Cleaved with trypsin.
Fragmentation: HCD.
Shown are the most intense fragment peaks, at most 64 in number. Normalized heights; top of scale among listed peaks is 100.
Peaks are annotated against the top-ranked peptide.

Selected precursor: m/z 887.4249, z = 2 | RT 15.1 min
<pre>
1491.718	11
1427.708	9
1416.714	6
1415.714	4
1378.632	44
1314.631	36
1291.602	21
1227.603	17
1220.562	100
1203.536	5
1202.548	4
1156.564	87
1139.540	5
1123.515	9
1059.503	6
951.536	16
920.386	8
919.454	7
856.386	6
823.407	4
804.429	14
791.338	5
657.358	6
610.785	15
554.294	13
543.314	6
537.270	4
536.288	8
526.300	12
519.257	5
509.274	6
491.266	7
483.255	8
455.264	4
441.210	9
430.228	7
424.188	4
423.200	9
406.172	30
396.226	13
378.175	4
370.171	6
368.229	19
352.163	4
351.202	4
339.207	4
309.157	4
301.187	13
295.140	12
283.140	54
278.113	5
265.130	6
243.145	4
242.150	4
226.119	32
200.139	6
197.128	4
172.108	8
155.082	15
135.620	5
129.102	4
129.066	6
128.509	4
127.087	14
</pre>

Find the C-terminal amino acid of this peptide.
K = lysine.

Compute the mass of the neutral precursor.
Applying (m/z − 1.00728) × 2 yields 1772.835 Da.

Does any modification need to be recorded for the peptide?
Yes, it carries oxidation on M9.

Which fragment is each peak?
1220.562  y11
1156.564  y11-CH4SO
283.140  b3
1378.632  y13
1314.631  y13-CH4SO
226.119  PQ internal
1291.602  y12
368.229  a4
1227.603  y12-CH4SO
155.082  b2
610.785  y11++
127.087  a2
804.429  y7
396.226  b4
301.187  y3
554.294  b6
526.300  a6
1491.718  y14
1123.515  y10
483.255  b5
536.288  b6-H2O
919.454  y8
430.228  y4
657.358  y6
265.130  b3-H2O
543.314  y5
1203.536  y11-NH3
242.150  QI internal
1202.548  y11-H2O
129.102  y1-H2O
537.270  b6-NH3
455.264  a5

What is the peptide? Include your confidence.
GPQISAPGM(+15.99)DFNLEGPK
Probability: 0.99

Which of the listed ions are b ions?
b2, b3, b4, b5 and b6.

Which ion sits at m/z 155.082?
What appears at m/z 155.082 is b2, namely the first 2 residues (GP), charge 1+.

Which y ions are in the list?
y3, y4, y5, y6, y7, y8, y10, y11, y12, y13 and y14.

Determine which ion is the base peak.
For m/z 1220.562, the assignment is y11: the last 11 residues (PGMDFNLEGPK), charge 1+.